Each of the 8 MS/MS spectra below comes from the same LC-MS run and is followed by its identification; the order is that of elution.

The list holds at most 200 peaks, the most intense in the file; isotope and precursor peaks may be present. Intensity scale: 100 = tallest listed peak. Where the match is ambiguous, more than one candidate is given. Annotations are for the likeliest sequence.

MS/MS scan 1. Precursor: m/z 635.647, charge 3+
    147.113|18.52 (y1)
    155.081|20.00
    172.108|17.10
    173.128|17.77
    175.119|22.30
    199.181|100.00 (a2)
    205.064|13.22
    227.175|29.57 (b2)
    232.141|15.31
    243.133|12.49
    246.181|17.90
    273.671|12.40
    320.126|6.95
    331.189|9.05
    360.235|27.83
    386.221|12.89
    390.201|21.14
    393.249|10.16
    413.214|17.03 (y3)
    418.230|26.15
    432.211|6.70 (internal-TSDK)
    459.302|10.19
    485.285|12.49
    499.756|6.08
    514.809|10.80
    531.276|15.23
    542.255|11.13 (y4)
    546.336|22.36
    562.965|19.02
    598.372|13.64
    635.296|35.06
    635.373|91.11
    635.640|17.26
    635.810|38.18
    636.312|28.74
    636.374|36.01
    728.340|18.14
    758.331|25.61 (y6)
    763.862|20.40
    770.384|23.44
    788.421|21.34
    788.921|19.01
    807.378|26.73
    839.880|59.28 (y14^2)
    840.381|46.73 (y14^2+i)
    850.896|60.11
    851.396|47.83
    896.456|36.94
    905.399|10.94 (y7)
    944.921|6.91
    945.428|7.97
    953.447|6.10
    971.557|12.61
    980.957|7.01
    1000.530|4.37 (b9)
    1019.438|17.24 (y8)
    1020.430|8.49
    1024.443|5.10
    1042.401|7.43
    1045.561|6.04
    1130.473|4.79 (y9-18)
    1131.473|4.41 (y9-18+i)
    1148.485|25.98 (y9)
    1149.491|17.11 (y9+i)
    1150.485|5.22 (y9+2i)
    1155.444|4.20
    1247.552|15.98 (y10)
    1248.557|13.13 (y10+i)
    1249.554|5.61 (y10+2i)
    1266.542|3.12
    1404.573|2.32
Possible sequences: {"LLTSDKVENFSEEHEK": 0.99}
Mods: none; Intensity explained: 31%; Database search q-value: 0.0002

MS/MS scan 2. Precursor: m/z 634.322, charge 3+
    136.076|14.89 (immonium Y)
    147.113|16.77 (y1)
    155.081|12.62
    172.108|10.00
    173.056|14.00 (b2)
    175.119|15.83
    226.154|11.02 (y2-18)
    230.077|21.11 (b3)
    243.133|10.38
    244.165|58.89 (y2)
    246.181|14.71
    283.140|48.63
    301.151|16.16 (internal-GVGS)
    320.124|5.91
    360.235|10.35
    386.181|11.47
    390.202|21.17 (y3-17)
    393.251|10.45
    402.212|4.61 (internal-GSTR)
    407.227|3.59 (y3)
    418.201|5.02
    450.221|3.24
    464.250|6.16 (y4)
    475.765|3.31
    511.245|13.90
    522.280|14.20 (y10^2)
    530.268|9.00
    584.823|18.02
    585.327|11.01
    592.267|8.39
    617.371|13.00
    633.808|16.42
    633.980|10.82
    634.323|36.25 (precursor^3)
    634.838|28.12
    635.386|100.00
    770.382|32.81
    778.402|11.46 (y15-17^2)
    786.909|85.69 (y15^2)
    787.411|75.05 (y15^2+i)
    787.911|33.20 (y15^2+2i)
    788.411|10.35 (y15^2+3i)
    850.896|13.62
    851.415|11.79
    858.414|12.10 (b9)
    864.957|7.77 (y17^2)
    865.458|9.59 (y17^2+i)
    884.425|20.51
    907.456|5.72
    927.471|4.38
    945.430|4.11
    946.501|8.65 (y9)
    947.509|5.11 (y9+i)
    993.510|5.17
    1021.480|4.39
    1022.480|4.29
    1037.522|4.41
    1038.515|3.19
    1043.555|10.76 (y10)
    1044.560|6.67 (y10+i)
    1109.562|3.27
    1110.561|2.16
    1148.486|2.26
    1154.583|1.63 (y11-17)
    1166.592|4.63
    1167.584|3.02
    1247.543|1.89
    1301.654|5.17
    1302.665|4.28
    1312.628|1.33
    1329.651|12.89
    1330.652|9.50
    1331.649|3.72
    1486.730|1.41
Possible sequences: {"GDGVGSTRQPPSQGLGYPK": 0.99}
Mods: none; Intensity explained: 48%; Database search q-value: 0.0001

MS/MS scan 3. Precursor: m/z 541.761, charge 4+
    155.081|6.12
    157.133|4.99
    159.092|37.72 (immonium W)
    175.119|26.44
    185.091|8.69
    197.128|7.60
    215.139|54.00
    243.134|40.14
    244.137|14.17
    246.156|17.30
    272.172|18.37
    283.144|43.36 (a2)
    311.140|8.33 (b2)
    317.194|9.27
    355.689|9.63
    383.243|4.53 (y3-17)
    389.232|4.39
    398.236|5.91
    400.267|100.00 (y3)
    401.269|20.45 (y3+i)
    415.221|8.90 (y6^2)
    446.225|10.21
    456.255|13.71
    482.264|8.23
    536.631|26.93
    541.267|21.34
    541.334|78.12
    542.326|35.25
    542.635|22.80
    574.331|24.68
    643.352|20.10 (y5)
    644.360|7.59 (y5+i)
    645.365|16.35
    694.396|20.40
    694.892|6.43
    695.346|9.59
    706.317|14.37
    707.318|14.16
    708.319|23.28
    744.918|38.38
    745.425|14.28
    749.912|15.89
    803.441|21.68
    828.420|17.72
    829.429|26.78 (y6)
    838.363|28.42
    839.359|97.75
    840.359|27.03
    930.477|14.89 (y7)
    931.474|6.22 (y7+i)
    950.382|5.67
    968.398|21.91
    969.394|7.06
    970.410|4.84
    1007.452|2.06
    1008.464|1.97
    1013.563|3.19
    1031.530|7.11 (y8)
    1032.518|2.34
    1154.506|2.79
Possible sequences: {"YFLNHNDQTTTWQDPRK": 0.90}
Mods: none; Intensity explained: 26%; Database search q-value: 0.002

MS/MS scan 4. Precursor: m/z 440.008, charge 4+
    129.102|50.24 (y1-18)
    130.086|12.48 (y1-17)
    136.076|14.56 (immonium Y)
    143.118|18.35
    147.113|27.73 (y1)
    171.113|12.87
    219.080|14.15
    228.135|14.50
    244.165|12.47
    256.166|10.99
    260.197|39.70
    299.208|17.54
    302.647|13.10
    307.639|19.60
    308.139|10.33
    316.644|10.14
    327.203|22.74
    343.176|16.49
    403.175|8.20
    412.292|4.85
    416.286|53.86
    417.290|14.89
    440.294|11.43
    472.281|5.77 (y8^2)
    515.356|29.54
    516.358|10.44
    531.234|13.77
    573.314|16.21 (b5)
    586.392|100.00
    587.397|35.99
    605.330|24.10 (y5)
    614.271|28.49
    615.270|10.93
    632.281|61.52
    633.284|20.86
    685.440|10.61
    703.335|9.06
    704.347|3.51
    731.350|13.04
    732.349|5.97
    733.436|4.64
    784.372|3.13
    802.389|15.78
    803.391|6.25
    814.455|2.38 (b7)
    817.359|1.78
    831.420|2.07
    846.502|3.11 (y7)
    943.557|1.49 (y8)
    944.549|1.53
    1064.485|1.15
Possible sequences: {"TFRPAIQPLKPPTYK": 0.90}
Mods: none; Intensity explained: 18%; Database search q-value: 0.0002
Probable co-eluting peptide: DMRQTVAVGVIK (3+), giving 260.197 [y2]; 403.175 [b3]; 416.286 [y4]; 515.356 [y5]; 531.234 [b4]; 586.392 [y6]; 632.281 [b5]; 731.350 [b6]; 802.389 [b7]

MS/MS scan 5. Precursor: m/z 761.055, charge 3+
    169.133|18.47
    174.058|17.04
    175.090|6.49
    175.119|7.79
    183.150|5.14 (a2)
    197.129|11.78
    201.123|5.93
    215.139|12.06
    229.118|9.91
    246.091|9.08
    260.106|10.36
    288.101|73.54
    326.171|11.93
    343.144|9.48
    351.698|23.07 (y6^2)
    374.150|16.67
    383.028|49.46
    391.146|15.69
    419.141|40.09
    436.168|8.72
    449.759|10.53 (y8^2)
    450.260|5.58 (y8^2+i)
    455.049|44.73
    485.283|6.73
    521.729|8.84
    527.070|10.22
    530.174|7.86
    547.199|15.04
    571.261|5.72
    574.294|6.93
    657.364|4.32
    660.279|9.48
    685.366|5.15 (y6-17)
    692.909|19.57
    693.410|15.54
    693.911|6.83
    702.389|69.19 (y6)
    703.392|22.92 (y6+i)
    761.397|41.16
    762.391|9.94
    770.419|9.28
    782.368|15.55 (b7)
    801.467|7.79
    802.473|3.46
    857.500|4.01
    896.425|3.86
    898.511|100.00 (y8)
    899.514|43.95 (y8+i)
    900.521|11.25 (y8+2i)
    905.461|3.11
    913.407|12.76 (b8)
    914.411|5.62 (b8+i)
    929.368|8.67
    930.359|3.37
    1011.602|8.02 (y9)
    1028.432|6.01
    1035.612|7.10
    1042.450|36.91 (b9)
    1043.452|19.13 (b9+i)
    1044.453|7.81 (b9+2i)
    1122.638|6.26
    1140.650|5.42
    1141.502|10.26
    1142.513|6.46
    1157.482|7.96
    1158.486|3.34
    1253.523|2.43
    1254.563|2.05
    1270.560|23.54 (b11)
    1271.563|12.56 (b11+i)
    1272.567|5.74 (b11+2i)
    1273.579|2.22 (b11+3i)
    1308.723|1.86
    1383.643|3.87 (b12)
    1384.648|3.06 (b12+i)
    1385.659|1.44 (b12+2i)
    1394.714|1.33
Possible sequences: {"IPAQENEMEVELPVPTNSRK": 0.90}
Mods: none; Intensity explained: 41%; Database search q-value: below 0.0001

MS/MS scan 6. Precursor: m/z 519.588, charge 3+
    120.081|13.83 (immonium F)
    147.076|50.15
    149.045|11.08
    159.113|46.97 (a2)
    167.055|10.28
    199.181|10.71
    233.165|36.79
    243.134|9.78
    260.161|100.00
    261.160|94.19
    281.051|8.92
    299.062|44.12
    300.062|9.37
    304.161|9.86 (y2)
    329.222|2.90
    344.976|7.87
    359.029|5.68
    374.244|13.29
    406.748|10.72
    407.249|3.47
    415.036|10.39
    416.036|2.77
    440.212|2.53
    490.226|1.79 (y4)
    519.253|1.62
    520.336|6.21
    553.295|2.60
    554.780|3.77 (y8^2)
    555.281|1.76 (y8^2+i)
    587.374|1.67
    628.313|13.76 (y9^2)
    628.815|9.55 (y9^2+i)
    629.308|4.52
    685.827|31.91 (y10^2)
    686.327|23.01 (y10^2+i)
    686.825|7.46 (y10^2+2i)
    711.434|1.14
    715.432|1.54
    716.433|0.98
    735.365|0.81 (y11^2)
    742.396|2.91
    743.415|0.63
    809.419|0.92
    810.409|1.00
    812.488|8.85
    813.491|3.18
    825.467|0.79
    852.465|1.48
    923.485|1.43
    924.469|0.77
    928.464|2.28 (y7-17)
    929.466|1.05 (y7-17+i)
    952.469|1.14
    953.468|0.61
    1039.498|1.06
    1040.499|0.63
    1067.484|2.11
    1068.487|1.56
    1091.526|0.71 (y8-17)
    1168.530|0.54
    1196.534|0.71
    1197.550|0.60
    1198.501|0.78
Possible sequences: {"SVDFYWLRGEER": 0.90}
Mods: none; Intensity explained: 25%; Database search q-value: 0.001

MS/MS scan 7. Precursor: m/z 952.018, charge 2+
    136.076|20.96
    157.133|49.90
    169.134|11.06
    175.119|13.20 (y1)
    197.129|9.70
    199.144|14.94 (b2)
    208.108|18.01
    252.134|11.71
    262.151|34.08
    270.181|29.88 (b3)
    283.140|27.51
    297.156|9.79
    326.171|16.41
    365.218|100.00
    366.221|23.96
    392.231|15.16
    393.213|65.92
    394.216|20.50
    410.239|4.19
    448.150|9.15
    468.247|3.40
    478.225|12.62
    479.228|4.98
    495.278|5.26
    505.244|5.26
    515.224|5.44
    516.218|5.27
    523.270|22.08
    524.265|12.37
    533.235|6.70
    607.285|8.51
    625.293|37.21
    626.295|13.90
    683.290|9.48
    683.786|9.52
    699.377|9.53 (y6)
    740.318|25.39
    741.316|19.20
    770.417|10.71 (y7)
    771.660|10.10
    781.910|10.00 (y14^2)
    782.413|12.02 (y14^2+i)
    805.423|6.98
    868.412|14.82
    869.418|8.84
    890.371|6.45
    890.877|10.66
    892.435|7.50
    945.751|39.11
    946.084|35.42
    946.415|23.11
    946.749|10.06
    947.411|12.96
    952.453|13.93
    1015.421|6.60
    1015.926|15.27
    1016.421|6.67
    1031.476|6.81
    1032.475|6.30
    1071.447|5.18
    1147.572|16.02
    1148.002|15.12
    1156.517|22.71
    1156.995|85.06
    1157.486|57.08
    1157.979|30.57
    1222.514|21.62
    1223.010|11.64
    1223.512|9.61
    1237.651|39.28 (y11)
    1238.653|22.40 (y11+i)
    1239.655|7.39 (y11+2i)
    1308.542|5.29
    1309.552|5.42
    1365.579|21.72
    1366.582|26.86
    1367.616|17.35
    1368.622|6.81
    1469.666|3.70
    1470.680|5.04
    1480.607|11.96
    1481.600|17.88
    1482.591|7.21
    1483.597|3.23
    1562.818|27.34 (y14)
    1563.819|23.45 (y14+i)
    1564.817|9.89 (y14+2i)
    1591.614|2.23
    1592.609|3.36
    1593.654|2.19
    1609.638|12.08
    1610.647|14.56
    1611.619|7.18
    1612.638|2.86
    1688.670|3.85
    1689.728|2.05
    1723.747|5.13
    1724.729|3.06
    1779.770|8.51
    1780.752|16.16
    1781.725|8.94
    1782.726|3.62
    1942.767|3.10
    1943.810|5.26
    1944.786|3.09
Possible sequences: {"VVAAPVEPEQLAGPELQR": 0.90}
Mods: none; Intensity explained: 14%; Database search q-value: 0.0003
Probable co-eluting peptide: QPAIMPGQSYGLEDGSCSYKDFSESR (3+), giving 262.151 [y2]; 297.156 [b3]; 410.239 [b4]; 478.225 [y4]; 625.293 [y5]; 740.318 [y6]; 868.412 [y7]; 1031.476 [y8]; 1365.579 [y12]; 1480.607 [y13]; 1609.638 [y14]

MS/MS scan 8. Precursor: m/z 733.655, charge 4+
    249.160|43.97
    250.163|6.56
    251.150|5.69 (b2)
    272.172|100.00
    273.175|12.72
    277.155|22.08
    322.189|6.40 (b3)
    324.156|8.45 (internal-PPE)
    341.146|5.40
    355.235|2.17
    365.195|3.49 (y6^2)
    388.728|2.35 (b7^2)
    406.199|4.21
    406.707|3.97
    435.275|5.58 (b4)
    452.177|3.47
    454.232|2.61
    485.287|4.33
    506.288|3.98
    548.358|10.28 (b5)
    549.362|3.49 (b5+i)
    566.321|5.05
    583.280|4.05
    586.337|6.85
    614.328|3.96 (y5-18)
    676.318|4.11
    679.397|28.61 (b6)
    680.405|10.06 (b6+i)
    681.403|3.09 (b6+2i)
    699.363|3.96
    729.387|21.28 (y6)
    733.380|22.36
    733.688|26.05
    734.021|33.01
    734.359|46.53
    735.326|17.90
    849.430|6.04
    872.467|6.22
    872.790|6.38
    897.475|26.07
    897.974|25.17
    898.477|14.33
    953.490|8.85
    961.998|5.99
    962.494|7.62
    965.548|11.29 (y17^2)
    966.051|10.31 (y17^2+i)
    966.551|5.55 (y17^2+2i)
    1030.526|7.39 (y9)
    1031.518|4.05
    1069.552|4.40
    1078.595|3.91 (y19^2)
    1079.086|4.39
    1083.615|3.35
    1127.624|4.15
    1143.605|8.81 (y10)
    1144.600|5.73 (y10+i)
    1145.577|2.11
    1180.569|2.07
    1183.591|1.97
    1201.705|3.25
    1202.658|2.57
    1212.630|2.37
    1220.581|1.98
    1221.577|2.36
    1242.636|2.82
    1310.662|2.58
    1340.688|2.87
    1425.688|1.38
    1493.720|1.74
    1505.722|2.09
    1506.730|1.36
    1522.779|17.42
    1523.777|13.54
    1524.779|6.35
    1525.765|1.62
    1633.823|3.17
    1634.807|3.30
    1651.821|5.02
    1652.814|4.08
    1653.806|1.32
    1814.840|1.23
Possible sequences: {"LHALLMPPEPIIINHVISVDPNDQKK": 0.90}
Mods: none; Intensity explained: 22%; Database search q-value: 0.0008

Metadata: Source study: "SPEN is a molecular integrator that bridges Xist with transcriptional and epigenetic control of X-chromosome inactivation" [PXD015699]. Organism of origin: Mus musculus. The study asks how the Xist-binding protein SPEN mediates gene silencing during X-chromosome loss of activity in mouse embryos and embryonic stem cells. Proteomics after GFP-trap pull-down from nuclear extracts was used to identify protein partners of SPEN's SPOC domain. Sample details: material: nuclear extract; extract: GFP-trap immunoprecipitate. The enzyme used for digestion was trypsin. Acquired on Q Exactive HF-X with HCD.